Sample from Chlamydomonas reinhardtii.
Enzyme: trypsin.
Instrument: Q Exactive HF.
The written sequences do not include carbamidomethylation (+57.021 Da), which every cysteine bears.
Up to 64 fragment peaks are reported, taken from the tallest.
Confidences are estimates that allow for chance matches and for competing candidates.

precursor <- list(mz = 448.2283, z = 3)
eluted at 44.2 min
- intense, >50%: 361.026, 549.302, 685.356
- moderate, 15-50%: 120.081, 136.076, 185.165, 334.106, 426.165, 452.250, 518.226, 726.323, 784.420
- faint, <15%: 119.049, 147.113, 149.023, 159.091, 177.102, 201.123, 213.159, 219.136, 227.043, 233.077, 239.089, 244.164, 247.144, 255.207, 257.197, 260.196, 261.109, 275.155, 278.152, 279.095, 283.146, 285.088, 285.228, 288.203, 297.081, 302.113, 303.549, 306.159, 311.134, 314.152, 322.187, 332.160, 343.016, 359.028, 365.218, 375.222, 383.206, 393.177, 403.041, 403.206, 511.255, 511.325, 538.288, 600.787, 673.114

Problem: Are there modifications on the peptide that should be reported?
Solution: Yes, the following: oxidation on M3.

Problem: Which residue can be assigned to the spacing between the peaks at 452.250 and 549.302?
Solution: The gap amounts to 97.052; the matching residue is proline (P) at residue mass 97.053.

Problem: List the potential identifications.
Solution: AIM[Oxidation]ADLYPSFAK
Match confidence: 0.99
Competing matches: -

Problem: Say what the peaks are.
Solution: 120.081 is imm(F); 136.076 is imm(Y); 147.113 is y_1; 201.123 is y_2-NH3; 275.155 is y_5 2+; 314.152 is b_3-H2O; 332.160 is b_3; 334.106 is int. M[Oxidation]AD; 365.218 is y_3; 452.250 is y_4; 518.226 is b_5; 549.302 is y_5